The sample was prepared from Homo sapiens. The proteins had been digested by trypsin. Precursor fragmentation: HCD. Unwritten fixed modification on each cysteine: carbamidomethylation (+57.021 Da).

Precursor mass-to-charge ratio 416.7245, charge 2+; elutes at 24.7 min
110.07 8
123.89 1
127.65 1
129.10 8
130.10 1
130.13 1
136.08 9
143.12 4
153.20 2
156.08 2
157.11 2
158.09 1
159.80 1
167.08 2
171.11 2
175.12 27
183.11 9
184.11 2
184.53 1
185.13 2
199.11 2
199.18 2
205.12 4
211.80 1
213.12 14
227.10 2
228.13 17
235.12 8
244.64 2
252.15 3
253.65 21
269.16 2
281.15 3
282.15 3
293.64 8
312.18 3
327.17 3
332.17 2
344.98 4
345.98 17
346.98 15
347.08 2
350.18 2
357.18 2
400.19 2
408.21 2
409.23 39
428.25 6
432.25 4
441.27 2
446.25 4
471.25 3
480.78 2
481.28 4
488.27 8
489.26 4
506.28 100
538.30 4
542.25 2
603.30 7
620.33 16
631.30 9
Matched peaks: 175.12 is y1+ +R, 312.18 is y2+ +H, 409.23 is y3+ +P, 506.28 is y4+ +P, 253.65 is y4++, 620.33 is y5+ +N, 213.12 is b2+ +(ac)-GL, 327.17 is b3+ +N, 157.11 is y1-H2O+, 158.09 is y1-NH3+, 488.27 is y4-H2O+, 489.26 is y4-NH3+, 603.30 is y5-NH3+, 185.13 is a2+, 408.21 is prec-NH3++, 228.13 is LN internal, 235.12 is PH internal, 332.17 is PPH internal, 110.07 is imm H
Candidates, best first:
  (ac)-GLNPPHR, 99%
Modified residues: acetylation on the N-terminus; Calculated monoisotopic mass: 831.4351 Da; Precursor error: -0.8 ppm; Backbone bonds with an ion: 5 of 6; Residues the ladder does not order: G1-L2